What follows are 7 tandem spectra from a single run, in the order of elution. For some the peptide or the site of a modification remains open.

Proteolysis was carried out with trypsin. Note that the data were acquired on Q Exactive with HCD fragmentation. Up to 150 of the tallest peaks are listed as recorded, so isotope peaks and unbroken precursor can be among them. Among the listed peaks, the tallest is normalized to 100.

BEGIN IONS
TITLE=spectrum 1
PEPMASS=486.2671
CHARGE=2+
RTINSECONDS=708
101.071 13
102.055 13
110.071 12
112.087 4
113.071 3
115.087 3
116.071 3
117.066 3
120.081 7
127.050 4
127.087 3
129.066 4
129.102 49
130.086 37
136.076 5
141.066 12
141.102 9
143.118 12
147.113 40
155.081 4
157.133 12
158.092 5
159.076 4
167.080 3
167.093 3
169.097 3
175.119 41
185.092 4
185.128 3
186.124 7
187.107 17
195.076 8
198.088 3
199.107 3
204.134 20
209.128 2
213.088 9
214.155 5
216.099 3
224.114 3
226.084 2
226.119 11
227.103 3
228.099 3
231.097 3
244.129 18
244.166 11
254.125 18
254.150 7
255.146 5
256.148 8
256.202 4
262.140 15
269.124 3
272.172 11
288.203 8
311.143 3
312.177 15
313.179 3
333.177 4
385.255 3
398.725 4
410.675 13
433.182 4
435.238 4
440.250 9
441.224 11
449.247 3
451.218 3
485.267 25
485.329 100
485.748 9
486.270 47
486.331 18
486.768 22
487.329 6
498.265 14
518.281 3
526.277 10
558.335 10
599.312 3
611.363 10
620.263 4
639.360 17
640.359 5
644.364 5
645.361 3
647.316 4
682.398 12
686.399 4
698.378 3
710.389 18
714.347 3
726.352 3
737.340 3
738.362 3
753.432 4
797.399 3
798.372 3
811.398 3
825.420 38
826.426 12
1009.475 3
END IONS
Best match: [+57.0215]-NRPTLADK
Confidence in the match: tentative, 55%
Peak annotations: Imm-R-NH3 (112.087) | y1-H2O (129.102) | y1-NH3 (130.086) | y1 (147.113) | y2-H2O (244.129) | y2 (262.140) | b2-NH3 (311.143) | y3 (333.177) | parent²⁺ (486.270) | parent²⁺ iso1 (486.768) | b4 (526.277) | a5 (611.363) | b5 (639.360) | b5 iso1 (640.359) | y6 (644.364) | y6 iso1 (645.361) | a6 (682.398) | b6 (710.389) | b7 (825.420) | b7 iso1 (826.426)

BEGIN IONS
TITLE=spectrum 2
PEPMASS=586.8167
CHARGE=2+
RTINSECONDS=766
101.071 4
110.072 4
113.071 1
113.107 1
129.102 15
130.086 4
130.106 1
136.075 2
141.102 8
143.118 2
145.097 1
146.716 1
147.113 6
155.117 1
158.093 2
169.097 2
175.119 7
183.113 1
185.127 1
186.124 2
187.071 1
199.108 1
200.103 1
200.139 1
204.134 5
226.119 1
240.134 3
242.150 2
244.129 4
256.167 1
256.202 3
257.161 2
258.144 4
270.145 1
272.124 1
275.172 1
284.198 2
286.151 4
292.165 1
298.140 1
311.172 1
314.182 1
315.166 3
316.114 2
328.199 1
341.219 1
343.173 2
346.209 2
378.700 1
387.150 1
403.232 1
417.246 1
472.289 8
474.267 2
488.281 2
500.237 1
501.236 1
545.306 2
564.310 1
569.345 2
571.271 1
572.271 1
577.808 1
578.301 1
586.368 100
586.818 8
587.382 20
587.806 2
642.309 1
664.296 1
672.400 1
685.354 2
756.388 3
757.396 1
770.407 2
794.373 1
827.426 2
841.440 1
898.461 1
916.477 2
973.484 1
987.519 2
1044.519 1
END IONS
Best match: KADE[+57.0215]ALAAAQK
Confidence in the match: leaning, 70%
Peak annotations: Imm-Q (101.071) | y1-H2O (129.102) | y1-NH3 (130.086) | y1-H2O iso1 (130.106) | y1 (147.113) | b2-NH3 (183.113) | b2 (200.139) | int. ALA (256.167) | y2-H2O (257.161) | y2-NH3 (258.144) | y2 (275.172) | b3-NH3 (298.140) | b3 (315.166) | y7-NH3²⁺ (328.199) | b6²⁺ (343.173) | y3 (346.209) | b7²⁺ (378.700) | y4 (417.246) | y5 (488.281) | b4 (501.236) | b5 (572.271) | parent-H2O²⁺ (577.808) | parent-NH3²⁺ (578.301) | parent²⁺ (586.818) | y7 (672.400) | b6 (685.354) | b7 (756.388) | b7 iso1 (757.396) | b8 (827.426) | y8-NH3 (841.440) | b9 (898.461) | y9 (973.484) | y10 (1044.519)

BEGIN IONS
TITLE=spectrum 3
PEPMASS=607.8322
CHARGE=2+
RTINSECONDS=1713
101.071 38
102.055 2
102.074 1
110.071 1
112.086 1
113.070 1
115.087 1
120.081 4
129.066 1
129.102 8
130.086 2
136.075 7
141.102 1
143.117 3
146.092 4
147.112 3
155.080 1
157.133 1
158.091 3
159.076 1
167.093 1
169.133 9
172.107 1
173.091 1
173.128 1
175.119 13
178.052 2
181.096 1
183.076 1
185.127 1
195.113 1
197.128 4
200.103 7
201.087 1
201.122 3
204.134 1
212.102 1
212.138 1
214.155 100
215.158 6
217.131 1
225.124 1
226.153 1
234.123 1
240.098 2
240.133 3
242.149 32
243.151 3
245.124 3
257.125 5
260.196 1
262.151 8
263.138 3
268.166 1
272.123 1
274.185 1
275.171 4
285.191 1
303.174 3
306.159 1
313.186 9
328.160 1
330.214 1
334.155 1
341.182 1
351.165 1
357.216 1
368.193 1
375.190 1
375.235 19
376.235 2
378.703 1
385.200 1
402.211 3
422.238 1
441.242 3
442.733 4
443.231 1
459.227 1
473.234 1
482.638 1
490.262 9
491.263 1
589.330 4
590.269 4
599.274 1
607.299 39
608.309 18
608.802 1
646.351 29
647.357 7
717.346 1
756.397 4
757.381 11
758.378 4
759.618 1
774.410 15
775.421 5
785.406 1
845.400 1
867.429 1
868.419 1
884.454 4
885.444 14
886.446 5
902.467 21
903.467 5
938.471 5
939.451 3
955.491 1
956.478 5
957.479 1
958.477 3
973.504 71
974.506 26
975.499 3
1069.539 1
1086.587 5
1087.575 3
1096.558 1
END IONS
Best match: [+57.0215]-ALAQQGVDISR
Confidence in the match: fairly confident, 85%
Peak annotations: a1 (101.071) | a1 iso1 (102.074) | Imm-R-NH3 (112.086) | b1 (129.066) | int. LA-CO (157.133) | y1-NH3 (158.091) | int. AQ-CO (172.107) | int. IS-CO (173.128) | y1 (175.119) | int. LA (185.127) | int. AQ (200.103) | int. IS (201.122) | a2 (214.155) | a2 iso1 (215.158) | b2 (242.149) | b2 iso1 (243.151) | y2-NH3 (245.124) | int. QQ (257.125) | y2 (262.151) | int. GVD (272.123) | a3 (285.191) | b3 (313.186) | int. AQQ (328.160) | y3 (375.235) | y3 iso1 (376.235) | y7-H2O²⁺ (378.703) | b4 (441.242) | y8-H2O²⁺ (442.733) | y8-H2O²⁺ iso1 (443.231) | y4-NH3 (473.234) | y4 (490.262) | y4 iso1 (491.263) | y5 (589.330) | y6 (646.351) | y6 iso1 (647.357) | y7-H2O (756.397) | y7-NH3 (757.381) | y7-NH3 iso1 (758.378) | y7 (774.410) | y8-H2O (884.454) | y8-NH3 (885.444) | y8-NH3 iso1 (886.446) | y8 (902.467) | y8 iso1 (903.467) | y9-H2O (955.491) | y9-NH3 (956.478) | y9-NH3 iso1 (957.479) | y9 (973.504) | y9 iso1 (974.506) | y10 (1086.587)

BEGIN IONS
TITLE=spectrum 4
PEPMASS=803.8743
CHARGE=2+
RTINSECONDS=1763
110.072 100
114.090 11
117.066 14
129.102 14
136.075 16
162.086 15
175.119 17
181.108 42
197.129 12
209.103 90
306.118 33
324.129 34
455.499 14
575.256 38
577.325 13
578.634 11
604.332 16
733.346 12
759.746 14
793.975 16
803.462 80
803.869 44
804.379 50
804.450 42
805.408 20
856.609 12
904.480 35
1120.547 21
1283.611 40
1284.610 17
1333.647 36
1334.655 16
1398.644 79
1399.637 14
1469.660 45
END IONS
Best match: HADYTN[+0.9840]VSLTQNSR
Confidence in the match: fairly confident, 85%
Peak annotations: Imm-H (110.072) | Imm-Y (136.075) | y1 (175.119) | a2 (181.108) | b2 (209.103) | b3-H2O (306.118) | b3 (324.129) | parent²⁺ (803.869) | y8 (904.480) | y10 (1120.547) | y11 (1283.611) | y11 iso1 (1284.610) | y12 (1398.644) | y12 iso1 (1399.637) | y13 (1469.660)

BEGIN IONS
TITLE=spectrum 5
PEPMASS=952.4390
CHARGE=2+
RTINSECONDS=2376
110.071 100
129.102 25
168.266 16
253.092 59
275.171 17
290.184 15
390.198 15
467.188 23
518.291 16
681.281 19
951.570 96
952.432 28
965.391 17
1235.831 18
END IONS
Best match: HDDVVDAEFEEVKDQK isolated at M+1
Confidence in the match: fairly confident, 90%
Peak annotations: Imm-H (110.071) | y1-H2O (129.102) | b2 (253.092) | y2 (275.171) | y3 (390.198) | b4 (467.188) | y4 (518.291) | b6 (681.281)

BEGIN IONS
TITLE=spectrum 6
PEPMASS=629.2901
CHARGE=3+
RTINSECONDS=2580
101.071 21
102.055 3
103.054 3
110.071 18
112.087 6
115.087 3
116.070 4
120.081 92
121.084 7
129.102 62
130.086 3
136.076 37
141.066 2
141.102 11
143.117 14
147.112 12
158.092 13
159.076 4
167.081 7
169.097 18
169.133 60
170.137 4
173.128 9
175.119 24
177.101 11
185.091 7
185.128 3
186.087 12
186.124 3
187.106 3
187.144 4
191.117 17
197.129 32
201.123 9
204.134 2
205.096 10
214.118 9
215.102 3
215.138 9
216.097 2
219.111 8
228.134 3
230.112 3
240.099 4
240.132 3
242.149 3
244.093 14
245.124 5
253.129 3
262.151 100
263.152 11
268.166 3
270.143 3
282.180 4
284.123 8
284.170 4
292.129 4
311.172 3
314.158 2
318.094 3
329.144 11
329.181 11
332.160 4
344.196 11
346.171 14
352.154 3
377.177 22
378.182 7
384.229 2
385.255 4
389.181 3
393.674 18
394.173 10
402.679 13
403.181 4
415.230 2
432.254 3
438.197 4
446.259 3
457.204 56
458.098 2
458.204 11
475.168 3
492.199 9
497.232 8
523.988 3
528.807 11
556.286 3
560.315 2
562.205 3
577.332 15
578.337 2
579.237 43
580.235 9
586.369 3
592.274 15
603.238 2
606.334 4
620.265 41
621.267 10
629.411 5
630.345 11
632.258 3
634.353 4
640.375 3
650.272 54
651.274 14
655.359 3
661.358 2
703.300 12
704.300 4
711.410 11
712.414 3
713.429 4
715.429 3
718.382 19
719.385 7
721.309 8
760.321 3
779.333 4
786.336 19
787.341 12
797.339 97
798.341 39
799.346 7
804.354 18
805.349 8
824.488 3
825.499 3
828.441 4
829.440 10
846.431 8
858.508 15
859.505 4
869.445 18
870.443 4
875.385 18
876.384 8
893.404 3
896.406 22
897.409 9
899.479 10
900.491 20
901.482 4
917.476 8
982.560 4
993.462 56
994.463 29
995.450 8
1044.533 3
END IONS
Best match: [+57.0215]-VGDQYTTAPVFASDDSR
Confidence in the match: leaning, 75%
Peak annotations: Imm-Q (101.071) | Imm-R-NH3 (112.087) | Imm-F (120.081) | Imm-F iso1 (121.084) | a1 (129.102) | Imm-Y (136.076) | int. AS-H2O (141.066) | int. AP-CO (141.102) | y1-NH3 (158.092) | int. AS (159.076) | int. AP (169.097) | int. PV-CO (169.133) | int. PV-CO iso1 (170.137) | y1 (175.119) | a2 (186.124) | int. FA-CO (191.117) | int. PV (197.129) | b2 (214.118) | int. DQ-CO (216.097) | int. FA (219.111) | int. DQ (244.093) | y2-NH3 (245.124) | y2 (262.151) | y2 iso1 (263.152) | int. APV (268.166) | int. TAP (270.143) | int. QY (292.129) | int. SDD (318.094) | b3 (329.144) | int. PVF (344.196) | y3 (377.177) | y3 iso1 (378.182) | int. APVF (415.230) | b4 (457.204) | b4 iso1 (458.204) | y4 (492.199) | y9²⁺ (497.232) | y5-NH3 (562.205) | y5 (579.237) | y5 iso1 (580.235) | a5 (592.274) | b5-NH3 (603.238) | b5 (620.265) | b5 iso1 (621.267) | y6-H2O (632.258) | y6 (650.272) | y6 iso1 (651.274) | b6-H2O (703.300) | b6-H2O iso1 (704.300) | b6 (721.309) | y7-H2O (779.333) | y7 (797.339) | y7 iso1 (798.341) | y7 iso2 (799.346) | b7-H2O (804.354) | b8-H2O (875.385) | b8-H2O iso1 (876.384) | b8 (893.404) | y8 (896.406) | y8 iso1 (897.409) | y9 (993.462) | y9 iso1 (994.463)

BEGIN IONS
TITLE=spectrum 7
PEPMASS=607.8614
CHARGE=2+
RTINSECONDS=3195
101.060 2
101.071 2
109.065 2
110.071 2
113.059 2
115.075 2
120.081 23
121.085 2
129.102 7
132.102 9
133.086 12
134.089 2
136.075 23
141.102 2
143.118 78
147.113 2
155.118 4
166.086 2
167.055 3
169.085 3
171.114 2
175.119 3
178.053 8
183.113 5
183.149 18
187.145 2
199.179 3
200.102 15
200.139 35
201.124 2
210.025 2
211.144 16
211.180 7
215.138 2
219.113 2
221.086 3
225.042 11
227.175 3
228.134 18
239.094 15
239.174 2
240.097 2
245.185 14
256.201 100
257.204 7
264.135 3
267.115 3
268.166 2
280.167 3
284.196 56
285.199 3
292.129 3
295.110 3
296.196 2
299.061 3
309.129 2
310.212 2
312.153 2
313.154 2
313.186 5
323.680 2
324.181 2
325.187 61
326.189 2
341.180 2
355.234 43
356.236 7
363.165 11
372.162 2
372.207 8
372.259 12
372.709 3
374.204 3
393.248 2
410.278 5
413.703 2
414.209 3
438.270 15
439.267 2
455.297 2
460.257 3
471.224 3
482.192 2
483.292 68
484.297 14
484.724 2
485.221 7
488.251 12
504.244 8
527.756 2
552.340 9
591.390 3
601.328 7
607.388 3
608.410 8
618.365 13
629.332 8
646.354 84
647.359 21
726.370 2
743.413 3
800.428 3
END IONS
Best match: [+57.0215]-LIAQYPLNIL
Confidence in the match: fairly confident, 90%
Peak annotations: Imm-Q (101.071) | y1 (132.102) | Imm-Y (136.075) | a1 (143.118) | b1 (171.114) | int. PL-CO (183.149) | int. AQ (200.102) | int. LN-CO (200.139) | int. PL (211.144) | y2-H2O (227.175) | int. LN (228.134) | y2 (245.185) | a2 (256.201) | a2 iso1 (257.204) | int. QY-CO (264.135) | b2 (284.196) | b2 iso1 (285.199) | int. QY (292.129) | int. IAQ (313.186) | int. PLN (325.187) | int. PLN iso1 (326.189) | b3 (355.234) | b3 iso1 (356.236) | int. AQY (363.165) | int. YPL (374.204) | int. PLNI (438.270) | a4 (455.297) | b4 (483.292) | b4 iso1 (484.297) | int. YPLN (488.251) | y5-NH3 (552.340) | a5 (618.365) | b5-NH3 (629.332) | b5 (646.354) | b5 iso1 (647.359) | b6 (743.413)